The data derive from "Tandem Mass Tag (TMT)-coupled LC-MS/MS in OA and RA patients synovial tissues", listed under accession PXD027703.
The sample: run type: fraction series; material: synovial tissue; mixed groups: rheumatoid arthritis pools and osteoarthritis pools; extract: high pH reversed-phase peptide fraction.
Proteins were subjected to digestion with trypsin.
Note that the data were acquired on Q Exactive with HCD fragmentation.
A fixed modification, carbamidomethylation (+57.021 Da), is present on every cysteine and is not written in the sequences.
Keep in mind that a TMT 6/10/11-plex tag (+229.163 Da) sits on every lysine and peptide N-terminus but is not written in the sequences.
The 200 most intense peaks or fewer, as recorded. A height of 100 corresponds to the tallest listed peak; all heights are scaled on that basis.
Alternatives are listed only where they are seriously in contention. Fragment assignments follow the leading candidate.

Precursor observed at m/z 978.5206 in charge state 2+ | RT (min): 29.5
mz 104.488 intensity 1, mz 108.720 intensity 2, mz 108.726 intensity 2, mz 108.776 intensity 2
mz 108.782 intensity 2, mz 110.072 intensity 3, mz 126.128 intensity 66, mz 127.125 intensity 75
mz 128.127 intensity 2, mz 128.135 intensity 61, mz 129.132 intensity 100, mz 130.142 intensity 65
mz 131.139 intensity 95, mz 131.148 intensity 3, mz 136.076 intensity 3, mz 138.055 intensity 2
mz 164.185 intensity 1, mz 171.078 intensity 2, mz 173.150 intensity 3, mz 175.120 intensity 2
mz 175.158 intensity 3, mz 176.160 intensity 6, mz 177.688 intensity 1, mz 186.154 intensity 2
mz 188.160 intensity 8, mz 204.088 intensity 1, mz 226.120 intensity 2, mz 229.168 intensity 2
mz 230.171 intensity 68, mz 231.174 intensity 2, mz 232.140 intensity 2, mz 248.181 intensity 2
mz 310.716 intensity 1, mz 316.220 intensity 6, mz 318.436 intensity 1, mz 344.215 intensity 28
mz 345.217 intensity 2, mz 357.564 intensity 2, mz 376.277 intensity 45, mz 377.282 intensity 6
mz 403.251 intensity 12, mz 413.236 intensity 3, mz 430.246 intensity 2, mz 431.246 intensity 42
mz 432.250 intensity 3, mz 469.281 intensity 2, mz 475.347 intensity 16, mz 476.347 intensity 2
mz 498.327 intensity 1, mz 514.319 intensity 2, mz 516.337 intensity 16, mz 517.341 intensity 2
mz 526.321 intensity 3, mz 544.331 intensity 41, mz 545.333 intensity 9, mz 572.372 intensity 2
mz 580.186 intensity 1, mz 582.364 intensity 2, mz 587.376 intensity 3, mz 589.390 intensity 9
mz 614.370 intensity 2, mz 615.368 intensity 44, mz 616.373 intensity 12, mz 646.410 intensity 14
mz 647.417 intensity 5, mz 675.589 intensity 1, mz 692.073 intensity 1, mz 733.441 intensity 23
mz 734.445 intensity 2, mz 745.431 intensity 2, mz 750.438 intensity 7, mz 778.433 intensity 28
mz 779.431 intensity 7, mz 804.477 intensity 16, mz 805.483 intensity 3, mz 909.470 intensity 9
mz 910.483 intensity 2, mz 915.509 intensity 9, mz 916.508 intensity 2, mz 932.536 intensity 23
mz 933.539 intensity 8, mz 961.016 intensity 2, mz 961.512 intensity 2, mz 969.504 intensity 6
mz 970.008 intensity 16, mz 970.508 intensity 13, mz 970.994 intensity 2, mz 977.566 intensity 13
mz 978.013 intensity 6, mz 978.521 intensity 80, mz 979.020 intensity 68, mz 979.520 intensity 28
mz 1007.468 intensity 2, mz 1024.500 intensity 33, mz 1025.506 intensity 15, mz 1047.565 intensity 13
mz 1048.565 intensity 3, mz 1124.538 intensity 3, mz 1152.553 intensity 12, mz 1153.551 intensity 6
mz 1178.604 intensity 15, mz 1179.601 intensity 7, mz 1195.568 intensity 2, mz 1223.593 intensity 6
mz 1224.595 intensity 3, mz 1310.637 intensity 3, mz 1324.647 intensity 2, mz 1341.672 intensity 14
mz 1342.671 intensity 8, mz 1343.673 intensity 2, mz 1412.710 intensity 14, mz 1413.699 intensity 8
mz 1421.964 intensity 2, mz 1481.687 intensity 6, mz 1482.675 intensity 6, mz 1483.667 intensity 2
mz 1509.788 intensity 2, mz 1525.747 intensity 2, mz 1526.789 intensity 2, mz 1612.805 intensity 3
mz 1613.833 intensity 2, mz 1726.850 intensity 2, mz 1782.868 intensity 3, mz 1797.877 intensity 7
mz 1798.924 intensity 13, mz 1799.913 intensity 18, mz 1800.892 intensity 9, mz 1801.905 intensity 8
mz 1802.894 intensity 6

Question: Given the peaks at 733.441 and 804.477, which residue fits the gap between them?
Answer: Delta = 71.036; match: alanine (A) (residue mass 71.037).

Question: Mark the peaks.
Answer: [(126.128, "tag reporter"), (127.125, "tag reporter"), (128.127, "tag reporter"), (128.135, "tag reporter"), (129.132, "tag reporter"), (130.142, "tag reporter"), (131.139, "tag reporter"), (131.148, "tag reporter"), (136.076, "immonium Y"), (230.171, "tag ion"), (231.174, "tag ion 13C"), (316.220, "a1+"), (344.215, "b1+"), (345.217, "b1+ 13C"), (376.277, "y1+"), (377.282, "y1+ 13C"), (403.251, "a2+"), (413.236, "b2-H2O+"), (431.246, "b2+"), (432.250, "b2+ 13C"), (475.347, "y2+"), (476.347, "y2+ 13C"), (516.337, "a3+"), (517.341, "a3+ 13C"), (526.321, "b3-H2O+"), (544.331, "b3+"), (545.333, "b3+ 13C"), (587.376, "a4+"), (589.390, "y3+"), (615.368, "b4+"), (616.373, "b4+ 13C"), (646.410, "y4+"), (647.417, "y4+ 13C"), (733.441, "y5+"), (734.445, "y5+ 13C"), (750.438, "a5+"), (778.433, "b5+"), (779.431, "b5+ 13C"), (804.477, "y6+"), (805.483, "y6+ 13C"), (909.470, "b6+"), (915.509, "y7-NH3+"), (916.508, "y7-NH3+ 13C"), (932.536, "y7+"), (933.539, "y7+ 13C"), (969.504, "precursor-H2O++"), (970.008, "precursor-NH3++"), (970.508, "precursor-NH3++ 13C"), (978.521, "precursor++"), (979.020, "precursor++ 13C"), (979.520, "precursor++ 13C2"), (1007.468, "b7-NH3+"), (1024.500, "b7+"), (1025.506, "b7+ 13C"), (1047.565, "y8+"), (1048.565, "y8+ 13C"), (1152.553, "b8+"), (1153.551, "b8+ 13C"), (1178.604, "y9+"), (1179.601, "y9+ 13C"), (1223.593, "b9+"), (1224.595, "b9+ 13C"), (1310.637, "b10+"), (1324.647, "y10-NH3+"), (1341.672, "y10+"), (1342.671, "y10+ 13C"), (1343.673, "y10+ 13C2"), (1412.710, "y11+"), (1481.687, "b12+")]

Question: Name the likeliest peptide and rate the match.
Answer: NSIAYMDQASGNVK (prob. 99%)

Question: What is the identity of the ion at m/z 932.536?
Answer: m/z 932.536 = y7+; the last 7 residues (QASGNVK), charge 1+.

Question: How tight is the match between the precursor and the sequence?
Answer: The m/z should be 978.5167 in theory, so the error is +4.0 ppm.